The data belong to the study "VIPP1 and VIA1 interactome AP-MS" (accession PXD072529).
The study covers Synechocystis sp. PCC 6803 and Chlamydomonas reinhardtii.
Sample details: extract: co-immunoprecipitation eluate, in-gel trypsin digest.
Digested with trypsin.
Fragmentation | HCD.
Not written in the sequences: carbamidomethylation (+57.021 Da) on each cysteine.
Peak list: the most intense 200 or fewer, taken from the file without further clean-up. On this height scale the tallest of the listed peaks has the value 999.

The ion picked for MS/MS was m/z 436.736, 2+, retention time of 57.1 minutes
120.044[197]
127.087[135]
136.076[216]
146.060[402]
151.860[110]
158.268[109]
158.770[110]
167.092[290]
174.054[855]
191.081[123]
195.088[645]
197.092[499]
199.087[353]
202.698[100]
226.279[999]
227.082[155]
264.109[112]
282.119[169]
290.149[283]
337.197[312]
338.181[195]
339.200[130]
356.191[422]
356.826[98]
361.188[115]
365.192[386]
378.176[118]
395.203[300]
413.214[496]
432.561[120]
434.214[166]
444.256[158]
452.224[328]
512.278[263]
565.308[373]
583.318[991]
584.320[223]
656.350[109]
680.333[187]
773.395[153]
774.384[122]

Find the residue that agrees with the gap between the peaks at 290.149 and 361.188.
The observed gap, 71.039, agrees with the residue mass of alanine (A), 71.037.

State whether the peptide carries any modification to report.
Yes. Modification list: oxidation to kynurenine on W2.

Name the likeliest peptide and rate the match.
VW(+3.99)AVGHSL (0.90)

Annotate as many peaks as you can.
y6 at 583.318, y4 at 413.214, y3 at 356.191, AVGH internal at 365.192, y6-H2O at 565.308, y4-H2O at 395.203, b2 at 290.149, y5 at 512.278, y6 isotope at 584.320, y3-H2O at 338.181, GHS internal at 282.119, y7 at 773.395, b3 at 361.188, GHS-H2O internal at 264.109

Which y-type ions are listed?
y3, y4, y5, y6 and y7.